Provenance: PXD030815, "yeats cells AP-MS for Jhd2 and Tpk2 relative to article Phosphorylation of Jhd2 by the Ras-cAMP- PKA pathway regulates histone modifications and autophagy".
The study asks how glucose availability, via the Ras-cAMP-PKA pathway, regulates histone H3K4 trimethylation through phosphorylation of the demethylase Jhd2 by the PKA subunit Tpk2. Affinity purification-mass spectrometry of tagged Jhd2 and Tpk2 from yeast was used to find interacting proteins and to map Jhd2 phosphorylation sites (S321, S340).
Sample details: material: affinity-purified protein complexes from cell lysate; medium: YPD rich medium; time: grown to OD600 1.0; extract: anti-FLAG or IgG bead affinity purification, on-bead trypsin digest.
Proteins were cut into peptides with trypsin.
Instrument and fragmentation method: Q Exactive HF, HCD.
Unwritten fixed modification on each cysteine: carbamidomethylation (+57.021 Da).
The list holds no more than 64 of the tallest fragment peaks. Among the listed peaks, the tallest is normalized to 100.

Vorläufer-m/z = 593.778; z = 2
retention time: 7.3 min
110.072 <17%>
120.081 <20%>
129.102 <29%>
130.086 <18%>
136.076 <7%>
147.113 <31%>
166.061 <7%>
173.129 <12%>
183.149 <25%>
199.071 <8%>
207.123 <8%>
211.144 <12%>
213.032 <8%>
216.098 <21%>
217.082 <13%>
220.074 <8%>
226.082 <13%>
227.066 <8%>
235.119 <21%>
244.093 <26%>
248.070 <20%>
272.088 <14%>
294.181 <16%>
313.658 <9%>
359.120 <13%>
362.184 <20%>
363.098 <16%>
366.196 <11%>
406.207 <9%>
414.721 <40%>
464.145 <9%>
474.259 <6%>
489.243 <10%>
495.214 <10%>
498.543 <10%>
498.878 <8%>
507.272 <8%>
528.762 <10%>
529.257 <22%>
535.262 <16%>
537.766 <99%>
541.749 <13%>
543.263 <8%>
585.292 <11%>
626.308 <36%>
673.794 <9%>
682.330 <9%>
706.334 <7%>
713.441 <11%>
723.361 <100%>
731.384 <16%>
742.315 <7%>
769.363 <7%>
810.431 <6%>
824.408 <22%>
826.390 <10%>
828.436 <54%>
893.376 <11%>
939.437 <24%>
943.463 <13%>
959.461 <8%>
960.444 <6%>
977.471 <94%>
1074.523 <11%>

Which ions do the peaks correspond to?
147.113 -> y1 +K, 294.181 -> y2 +F, 731.384 -> y6, 366.196 -> y6 2+, 828.436 -> y7 +P, 414.721 -> y7 2+, 943.463 -> y8 +D, 244.093 -> b2 +NE, 359.120 -> b3 +D, 893.376 -> b8, 129.102 -> y1-H2O, 130.086 -> y1-NH3, 810.431 -> y7-H2O, 406.207 -> y7-NH3 2+, 226.082 -> b2-H2O, 227.066 -> b2-NH3, 216.098 -> a2, 535.262 -> internal-PHSNV, 682.330 -> internal-PHSNVF, 110.072 -> imm. H, 120.081 -> imm. F

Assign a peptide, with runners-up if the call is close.
NEDPHSNVFK
P(correct): 99%

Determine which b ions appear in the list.
b2, b3 and b8.